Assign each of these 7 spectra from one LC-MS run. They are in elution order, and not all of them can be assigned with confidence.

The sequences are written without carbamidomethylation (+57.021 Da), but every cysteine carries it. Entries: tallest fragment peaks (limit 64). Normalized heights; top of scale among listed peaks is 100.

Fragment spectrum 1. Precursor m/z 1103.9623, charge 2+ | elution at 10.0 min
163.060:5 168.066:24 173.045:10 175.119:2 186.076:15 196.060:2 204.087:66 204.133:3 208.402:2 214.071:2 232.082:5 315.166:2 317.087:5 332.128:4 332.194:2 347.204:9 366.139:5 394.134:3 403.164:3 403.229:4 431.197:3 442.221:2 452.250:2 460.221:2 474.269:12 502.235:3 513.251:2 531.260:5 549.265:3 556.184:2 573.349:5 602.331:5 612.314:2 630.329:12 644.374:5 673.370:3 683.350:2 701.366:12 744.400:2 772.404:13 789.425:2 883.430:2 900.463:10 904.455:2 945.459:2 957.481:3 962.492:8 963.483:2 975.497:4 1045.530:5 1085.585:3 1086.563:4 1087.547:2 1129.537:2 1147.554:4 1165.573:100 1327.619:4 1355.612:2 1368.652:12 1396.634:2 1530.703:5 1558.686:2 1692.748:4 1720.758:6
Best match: no peptide assigned
Measured neutral mass: 2205.910 Da

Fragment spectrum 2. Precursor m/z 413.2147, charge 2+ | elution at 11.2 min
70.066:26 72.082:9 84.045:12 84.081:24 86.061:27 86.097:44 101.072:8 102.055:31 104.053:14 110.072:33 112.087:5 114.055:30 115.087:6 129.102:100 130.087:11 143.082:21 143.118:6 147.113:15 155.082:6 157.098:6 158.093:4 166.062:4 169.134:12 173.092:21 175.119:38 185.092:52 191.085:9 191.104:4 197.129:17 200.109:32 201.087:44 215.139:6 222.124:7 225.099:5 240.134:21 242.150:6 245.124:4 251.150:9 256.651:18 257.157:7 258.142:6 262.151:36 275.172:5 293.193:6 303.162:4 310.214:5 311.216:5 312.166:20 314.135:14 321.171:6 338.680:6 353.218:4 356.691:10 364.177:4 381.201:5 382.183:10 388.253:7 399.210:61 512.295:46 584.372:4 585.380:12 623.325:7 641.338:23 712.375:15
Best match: unidentified
Measured neutral mass: 824.415 Da

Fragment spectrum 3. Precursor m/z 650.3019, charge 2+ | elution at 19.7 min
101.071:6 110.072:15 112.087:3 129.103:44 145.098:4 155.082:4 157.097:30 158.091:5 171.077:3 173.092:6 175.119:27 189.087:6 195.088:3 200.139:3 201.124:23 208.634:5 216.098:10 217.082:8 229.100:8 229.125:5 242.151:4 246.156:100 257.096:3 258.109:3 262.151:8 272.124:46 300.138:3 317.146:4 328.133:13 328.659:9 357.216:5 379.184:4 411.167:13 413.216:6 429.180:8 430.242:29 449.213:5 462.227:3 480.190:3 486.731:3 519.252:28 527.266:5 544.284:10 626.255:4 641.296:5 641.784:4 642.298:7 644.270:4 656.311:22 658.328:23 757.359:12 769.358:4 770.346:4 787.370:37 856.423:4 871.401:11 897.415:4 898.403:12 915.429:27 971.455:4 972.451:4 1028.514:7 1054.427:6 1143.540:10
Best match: none found
Measured neutral mass: 1298.589 Da

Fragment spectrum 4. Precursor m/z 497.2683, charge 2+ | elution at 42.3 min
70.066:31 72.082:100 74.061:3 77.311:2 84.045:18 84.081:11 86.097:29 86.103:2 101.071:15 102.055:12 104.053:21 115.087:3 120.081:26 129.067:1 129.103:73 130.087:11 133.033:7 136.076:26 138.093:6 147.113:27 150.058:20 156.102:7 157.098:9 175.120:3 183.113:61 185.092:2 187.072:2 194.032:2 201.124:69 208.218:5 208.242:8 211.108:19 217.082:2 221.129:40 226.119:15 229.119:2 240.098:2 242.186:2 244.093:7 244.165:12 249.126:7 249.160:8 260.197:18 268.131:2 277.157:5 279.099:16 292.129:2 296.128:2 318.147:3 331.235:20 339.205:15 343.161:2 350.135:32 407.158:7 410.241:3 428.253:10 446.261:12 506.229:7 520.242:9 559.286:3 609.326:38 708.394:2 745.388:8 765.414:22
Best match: EVGVYDALK [almost certain]
Modifications: none | Elemental formula: C45H72N10O15 | Theoretical neutral mass: 992.5179 Da | Measured neutral mass: 992.522 Da
Explained peaks: 72.082 is imm(V), 129.103 is y1-H2O, 201.124 is a2, 609.326 is y5, 350.135 is int. YDA, 86.097 is imm(L/I), 147.113 is y1, 136.076 is imm(Y), 765.414 is y7, 331.235 is y3, 211.108 is b2-H2O, 84.045 is imm(E-H2O), 260.197 is y2, 279.099 is int. YD, 102.055 is a1, 446.261 is y4, 84.081 is imm(K-NH3), 130.087 is y1-NH3, 428.253 is y4-H2O, 157.098 is int. VG, 187.072 is int. DA, 268.131 is b3-H2O, 229.119 is b2, 242.186 is y2-H2O, 708.394 is y6

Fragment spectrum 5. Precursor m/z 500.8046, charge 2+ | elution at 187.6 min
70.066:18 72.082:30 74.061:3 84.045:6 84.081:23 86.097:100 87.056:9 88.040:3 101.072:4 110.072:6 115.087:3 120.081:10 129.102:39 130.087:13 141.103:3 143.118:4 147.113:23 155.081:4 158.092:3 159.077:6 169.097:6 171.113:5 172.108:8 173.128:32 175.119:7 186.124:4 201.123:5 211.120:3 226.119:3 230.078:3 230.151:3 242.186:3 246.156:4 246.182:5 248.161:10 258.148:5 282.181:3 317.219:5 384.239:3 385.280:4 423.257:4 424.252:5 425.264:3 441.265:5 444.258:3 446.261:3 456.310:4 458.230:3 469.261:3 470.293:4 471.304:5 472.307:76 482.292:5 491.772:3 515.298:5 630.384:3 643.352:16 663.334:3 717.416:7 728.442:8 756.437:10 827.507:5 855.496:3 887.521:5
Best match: LGLSALEGLK [highly likely]
Modifications: none | Elemental formula: C45H81N11O14 | Theoretical neutral mass: 999.5964 Da | Measured neutral mass: 999.595 Da
Explained peaks: 86.097 is imm(L/I), 129.102 is y1-H2O, 84.081 is imm(K-NH3), 147.113 is y1, 130.087 is y1-NH3, 717.416 is y7, 84.045 is imm(E-H2O), 171.113 is b2, 424.252 is b5-H2O, 887.521 is y9, 317.219 is y3, 143.118 is a2, 242.186 is y2-H2O, 630.384 is y6, 446.261 is y4

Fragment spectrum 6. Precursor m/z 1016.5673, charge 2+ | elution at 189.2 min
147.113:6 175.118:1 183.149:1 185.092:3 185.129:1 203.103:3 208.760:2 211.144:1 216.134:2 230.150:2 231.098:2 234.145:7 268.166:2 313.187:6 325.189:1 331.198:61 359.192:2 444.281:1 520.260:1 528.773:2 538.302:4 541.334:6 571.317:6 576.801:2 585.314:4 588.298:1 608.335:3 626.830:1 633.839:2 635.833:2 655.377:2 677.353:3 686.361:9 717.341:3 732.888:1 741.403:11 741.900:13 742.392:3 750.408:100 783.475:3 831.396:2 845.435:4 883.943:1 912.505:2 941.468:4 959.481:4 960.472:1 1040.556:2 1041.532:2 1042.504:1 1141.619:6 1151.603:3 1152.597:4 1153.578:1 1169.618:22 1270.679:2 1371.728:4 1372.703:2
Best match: no confident match
Measured neutral mass: 2031.120 Da

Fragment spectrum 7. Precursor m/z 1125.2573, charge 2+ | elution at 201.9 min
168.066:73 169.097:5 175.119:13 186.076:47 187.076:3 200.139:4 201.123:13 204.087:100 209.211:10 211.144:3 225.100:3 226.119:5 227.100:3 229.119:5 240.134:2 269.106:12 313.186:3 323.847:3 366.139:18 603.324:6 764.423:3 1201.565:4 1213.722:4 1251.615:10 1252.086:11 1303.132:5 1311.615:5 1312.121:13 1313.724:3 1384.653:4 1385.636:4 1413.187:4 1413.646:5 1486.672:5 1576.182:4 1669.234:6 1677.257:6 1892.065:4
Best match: no confident match
Measured neutral mass: 2248.500 Da

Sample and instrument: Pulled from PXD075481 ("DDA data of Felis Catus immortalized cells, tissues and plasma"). Taxon: Felis catus. Resource study building a PeptideAtlas of the domestic cat proteome from immortalized feline cell lines, several tissues and serum using DDA proteomics. Tissues come from a single healthy cat, acquired as technical replicate runs; the aim is identification coverage, not comparison between groups. Tissue homogenized in 8 M urea, reduced (TCEP), alkylated (iodoacetamide), trypsin digested, C18 cleaned; nanoLC DDA on Q Exactive HF, mostly 4 h gradients, three replicate runs per tissue. Digestion enzyme: trypsin. Instrument: Q Exactive HF (fragmentation by HCD).